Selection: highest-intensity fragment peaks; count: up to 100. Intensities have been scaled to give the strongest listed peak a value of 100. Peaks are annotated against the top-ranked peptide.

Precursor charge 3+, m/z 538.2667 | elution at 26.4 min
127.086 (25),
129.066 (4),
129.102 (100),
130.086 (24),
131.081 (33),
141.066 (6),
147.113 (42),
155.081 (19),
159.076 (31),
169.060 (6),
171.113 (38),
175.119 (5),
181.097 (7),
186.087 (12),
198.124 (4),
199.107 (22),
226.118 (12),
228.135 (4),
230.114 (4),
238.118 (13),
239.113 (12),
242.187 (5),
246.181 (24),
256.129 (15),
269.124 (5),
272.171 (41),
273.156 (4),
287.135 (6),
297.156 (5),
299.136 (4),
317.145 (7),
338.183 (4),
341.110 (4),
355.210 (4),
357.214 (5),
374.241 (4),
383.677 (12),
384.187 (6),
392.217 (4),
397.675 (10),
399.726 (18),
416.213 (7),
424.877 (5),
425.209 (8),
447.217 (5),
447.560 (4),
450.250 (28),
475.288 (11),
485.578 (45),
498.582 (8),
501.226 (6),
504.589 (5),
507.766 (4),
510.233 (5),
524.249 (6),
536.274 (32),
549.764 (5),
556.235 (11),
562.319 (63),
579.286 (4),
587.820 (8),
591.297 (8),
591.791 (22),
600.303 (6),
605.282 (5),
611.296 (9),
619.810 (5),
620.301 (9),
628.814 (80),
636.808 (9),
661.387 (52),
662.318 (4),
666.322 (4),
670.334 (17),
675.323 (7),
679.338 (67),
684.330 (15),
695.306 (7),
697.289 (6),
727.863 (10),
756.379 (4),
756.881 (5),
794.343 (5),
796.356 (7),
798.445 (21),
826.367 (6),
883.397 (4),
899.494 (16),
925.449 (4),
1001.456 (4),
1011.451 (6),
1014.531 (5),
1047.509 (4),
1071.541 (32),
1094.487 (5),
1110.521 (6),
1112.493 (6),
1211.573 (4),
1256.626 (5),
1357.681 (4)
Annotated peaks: 147.113 y1+; 246.181 y2+; 374.241 y3+; 475.288 y4+; 562.319 y5+; 661.387 y6+; 798.445 y7+; 399.726 y7++; 899.494 y8+; 450.250 y8++; 507.766 y9++; 1071.541 y10+; 536.274 y10++; 600.303 y11++; 1256.626 y12+; 628.814 y12++; 1357.681 y13+; 679.338 y13++; 727.863 y14++; 485.578 y14+++; 756.379 y15++; 504.589 y15+++; 159.076 b2+; 256.129 b3+; 129.102 y1-H2O+; 130.086 y1-NH3+; 357.214 y3-NH3+; 591.297 y11-H2O++; 591.791 y11-NH3++; 619.810 y12-H2O++; 620.301 y12-NH3++; 670.334 y13-H2O++; 141.066 b2-H2O+; 238.118 b3-H2O+; 524.249 b6-H2O+; 131.081 a2+; 228.135 a3+; 127.086 internal GP-CO; 155.081 internal GP; 171.113 internal PT-CO; 181.097 internal PT-H2O; 186.087 internal GQ; 199.107 internal PT; 230.114 internal TQ; 239.113 internal TH; 269.124 internal TGQ-H2O; 287.135 internal TGQ; 299.136 internal STQ-H2O; 317.145 internal STQ; 338.183 internal THV; 384.187 internal PTGQ; 416.213 internal VSTQ; 556.235 internal PTGQGD; 756.881 y15++ M+1
Match: TGPTGQGDTHVSTQVK - near certain
Elemental formula: C66H109N21O26 | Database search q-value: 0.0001 | Precursor neutral mass: 1611.778 Da | Order not shown by the fragments: none

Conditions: In terms of species, the sample is from Marchantia polymorpha. Enzyme used for proteolysis: trypsin. MS2 spectra: HCD, acquired on Orbitrap Exploris 480.